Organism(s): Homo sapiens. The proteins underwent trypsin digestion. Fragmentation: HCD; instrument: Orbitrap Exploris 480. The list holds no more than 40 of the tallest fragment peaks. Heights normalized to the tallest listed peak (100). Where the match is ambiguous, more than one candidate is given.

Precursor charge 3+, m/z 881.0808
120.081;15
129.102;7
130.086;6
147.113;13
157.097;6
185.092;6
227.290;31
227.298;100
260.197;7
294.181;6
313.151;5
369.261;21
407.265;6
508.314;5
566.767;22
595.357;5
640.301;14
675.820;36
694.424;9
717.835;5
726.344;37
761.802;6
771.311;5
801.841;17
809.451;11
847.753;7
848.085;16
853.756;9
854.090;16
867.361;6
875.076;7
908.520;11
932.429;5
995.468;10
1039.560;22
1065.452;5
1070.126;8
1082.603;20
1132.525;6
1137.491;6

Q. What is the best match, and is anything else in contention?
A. LVRPEVDVMC(+47.98)TAFHDNEETFLK
Estimated confidence: 85%
Other contenders: none close

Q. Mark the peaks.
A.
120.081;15 imm. F
129.102;7 y1-H2O
130.086;6 y1-NH3
147.113;13 y1
157.097;6 ?
185.092;6 ?
227.290;31 ?
227.298;100 ?
260.197;7 y2
294.181;6 ?
313.151;5 ?
369.261;21 b3
407.265;6 y3
508.314;5 y4
566.767;22 y9²⁺
595.357;5 b5
640.301;14 y10²⁺
675.820;36 y11²⁺
694.424;9 b6
717.835;5 y12-NH3²⁺
726.344;37 y12²⁺
761.802;6 ?
771.311;5 ?
801.841;17 y13²⁺
809.451;11 b7
847.753;7 ?
848.085;16 ?
853.756;9 ?
854.090;16 ?
867.361;6 y14²⁺
875.076;7 parent-H2O³⁺
908.520;11 b8
932.429;5 ?
995.468;10 y8
1039.560;22 b9
1065.452;5 ?
1070.126;8 ?
1082.603;20 ?
1132.525;6 y9
1137.491;6 ?

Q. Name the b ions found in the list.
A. b3, b5, b6, b7, b8 and b9.

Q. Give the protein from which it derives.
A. Albumin (ALB, P02768), residues 139 to 160.

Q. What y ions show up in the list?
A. y1, y2, y3, y4, y8, y9, y10, y11, y12, y13 and y14.

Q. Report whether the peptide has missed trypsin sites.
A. There are none.